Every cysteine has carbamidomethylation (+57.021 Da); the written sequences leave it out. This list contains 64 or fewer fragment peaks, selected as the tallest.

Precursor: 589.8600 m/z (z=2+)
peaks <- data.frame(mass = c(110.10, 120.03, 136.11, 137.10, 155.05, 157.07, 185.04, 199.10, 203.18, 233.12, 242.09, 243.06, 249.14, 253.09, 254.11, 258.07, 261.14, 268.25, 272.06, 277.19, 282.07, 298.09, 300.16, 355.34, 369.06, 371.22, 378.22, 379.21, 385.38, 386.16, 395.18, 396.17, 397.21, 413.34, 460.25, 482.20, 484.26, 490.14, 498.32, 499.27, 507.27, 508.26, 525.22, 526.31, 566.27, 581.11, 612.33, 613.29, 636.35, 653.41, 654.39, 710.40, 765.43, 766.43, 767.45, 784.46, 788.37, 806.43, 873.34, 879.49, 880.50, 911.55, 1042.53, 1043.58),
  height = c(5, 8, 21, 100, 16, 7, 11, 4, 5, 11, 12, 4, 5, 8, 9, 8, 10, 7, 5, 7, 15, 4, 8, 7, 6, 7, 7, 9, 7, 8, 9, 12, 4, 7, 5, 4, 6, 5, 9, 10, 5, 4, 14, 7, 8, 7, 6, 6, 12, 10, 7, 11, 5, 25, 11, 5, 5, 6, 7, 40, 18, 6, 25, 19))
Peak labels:
- 155.05: y1
- 268.25: y2
- 525.22: y4
- 653.41: y5
- 766.43: y6
- 879.49: y7
- 1042.53: y8
- 300.16: b2
- 413.34: b3
- 526.31: b4
- 654.39: b5
- 911.55: b7
- 137.10: y1-H2O
- 378.22: y3-H2O
- 379.21: y3-NH3
- 507.27: y4-H2O
- 254.11: y4-H2O^2+
- 282.07: b2-H2O
- 395.18: b3-H2O
- 636.35: b5-H2O
- 765.43: b6-H2O
- 272.06: a2
- 498.32: a4
- 396.17: y3 or b3-NH3
- 136.11: Y immonium
- 767.45: y6 13C
- 880.50: y7 13C
- 1043.58: y8 13C
Assignment: K(+8.01)YLLQEQLK(+8.01)
Confidence: 99%
Elemental formula: C42[13C]12H91N9[15N]4O15; Calculated monoisotopic mass: 1177.7042 Da; Share of listed intensity explained: 64%; Protein: Lon protease homolog, mitochondrial (LONP1, P36776); Location: 393-401; Organism: Homo sapiens; Observed mass: 1177.705 Da; Residues the ladder does not order: E6-Q7

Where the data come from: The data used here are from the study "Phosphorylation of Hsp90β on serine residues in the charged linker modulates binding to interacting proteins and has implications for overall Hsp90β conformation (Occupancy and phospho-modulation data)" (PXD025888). Sample species: Homo sapiens. The mass spectrometer was Orbitrap Fusion. Fragment masses are of low resolution, good to about 0.5 m/z.